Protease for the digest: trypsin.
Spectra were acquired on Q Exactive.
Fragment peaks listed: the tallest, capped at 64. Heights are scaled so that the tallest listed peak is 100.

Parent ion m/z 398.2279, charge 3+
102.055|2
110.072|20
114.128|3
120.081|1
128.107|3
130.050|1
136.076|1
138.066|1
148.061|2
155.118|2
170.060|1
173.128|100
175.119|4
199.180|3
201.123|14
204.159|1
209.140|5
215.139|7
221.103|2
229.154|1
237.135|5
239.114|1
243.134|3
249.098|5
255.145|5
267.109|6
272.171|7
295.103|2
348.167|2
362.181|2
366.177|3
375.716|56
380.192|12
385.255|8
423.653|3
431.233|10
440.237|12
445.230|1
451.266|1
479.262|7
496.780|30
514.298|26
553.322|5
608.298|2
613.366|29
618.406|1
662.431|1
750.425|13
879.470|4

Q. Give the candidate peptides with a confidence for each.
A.
- SLLEHVELPR	firm, 99%

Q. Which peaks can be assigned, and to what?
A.
imm. E: 102.055
imm. H: 110.072
a2: 173.128
y1: 175.119
b2: 201.123
internal HV-CO: 209.140
internal LE-CO: 215.139
internal HV: 237.135
internal EH-CO: 239.114
internal LE: 243.134
internal EH-H2O: 249.098
y2-NH3: 255.145
internal EH: 267.109
y2: 272.171
internal EHV-H2O: 348.167
internal LEH-H2O: 362.181
internal EHV: 366.177
y6²⁺: 375.716
internal LEH: 380.192
y3: 385.255
y7-H2O²⁺: 431.233
y7²⁺: 440.237
internal LEHV: 479.262
y8²⁺: 496.780
y4: 514.298
y9²⁺: 553.322
y5: 613.366
y6: 750.425
y7: 879.470

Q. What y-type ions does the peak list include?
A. y1, y2, y3, y4, y5, y6, y7, y8 and y9.